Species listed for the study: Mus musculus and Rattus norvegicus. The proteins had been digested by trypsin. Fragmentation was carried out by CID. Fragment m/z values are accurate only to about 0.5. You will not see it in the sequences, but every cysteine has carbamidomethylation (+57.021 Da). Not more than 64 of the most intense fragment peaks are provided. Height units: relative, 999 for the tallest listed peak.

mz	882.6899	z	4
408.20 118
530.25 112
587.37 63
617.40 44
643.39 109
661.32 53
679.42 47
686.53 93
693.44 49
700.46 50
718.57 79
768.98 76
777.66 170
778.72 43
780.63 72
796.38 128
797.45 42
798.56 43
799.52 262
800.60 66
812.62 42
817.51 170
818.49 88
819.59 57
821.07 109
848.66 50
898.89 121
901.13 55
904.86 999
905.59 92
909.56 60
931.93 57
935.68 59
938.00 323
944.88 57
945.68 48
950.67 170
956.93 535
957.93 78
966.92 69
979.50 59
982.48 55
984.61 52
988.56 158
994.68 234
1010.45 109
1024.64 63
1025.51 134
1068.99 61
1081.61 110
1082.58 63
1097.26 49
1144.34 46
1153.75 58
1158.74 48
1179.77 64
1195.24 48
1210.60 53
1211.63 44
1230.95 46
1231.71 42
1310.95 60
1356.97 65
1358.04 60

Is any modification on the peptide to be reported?
Yes, the following: oxidation on M22 and oxidation on M27.

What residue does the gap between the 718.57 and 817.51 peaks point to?
The gap amounts to 98.94; the matching residue is valine (V) at residue mass 99.07.

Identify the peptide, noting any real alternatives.
1) AYLTVLGVPEKPQISGFSSPVM[+15.9949]EGDLM[+15.9949]QLTCK - 99%

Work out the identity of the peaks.
y3 +TCK (408.20), y6 +M[+15.9949]QL (796.38), y7 +L (909.56), y8 +D (1024.64), y9 +G (1081.61), y10 +E (1210.60), y11^2 +M[+15.9949] (679.42), y13^2 +PV (777.66), y14^2 +S (821.07), y16^2 +FS (938.00), y18^2 +SG (1010.45), y24^3 (904.86), y26^3 +GV (956.93), b6 (661.32), b7 +G (718.57), b8 +V (817.51), b17^2 (901.13), b5-H2O (530.25), b6-H2O (643.39), b7-H2O (700.46), b10-H2O (1025.51), b11-H2O (1153.75), y6 M+1 (797.45), b8 M+1 (818.49), y9 M+1 (1082.58), y10 M+1 (1211.63)

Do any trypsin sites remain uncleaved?
No.